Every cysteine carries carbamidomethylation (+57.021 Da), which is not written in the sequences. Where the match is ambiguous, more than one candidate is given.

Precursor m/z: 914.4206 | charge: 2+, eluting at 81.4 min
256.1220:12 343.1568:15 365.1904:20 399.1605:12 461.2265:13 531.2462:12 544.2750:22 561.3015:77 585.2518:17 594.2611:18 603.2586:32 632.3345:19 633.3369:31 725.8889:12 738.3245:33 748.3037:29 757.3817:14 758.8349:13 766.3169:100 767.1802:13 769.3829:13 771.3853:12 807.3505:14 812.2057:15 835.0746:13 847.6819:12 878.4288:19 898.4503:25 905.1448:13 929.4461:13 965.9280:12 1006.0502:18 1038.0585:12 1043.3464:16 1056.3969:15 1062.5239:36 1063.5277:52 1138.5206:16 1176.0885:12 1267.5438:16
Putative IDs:
  GGCASGLYPDAFAPVAQF	tentative
Neutral mass: 1826.827 Da
Peak assignments: 766.3169: b8, 561.3015: y5, 1062.5239: y10, 738.3245: a8, 603.2586: b7, 748.3037: b8-H2O, 544.2750: y5-NH3, 632.3345: y6, 585.2518: b7-H2O, 1267.5438: b13

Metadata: Sample organism: Homo sapiens. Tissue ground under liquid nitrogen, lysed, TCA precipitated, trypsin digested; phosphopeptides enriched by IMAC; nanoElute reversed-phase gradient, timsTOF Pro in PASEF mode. Conditions of this sample: material: esophagogastric junction tissue. Proteins were digested with trypsin.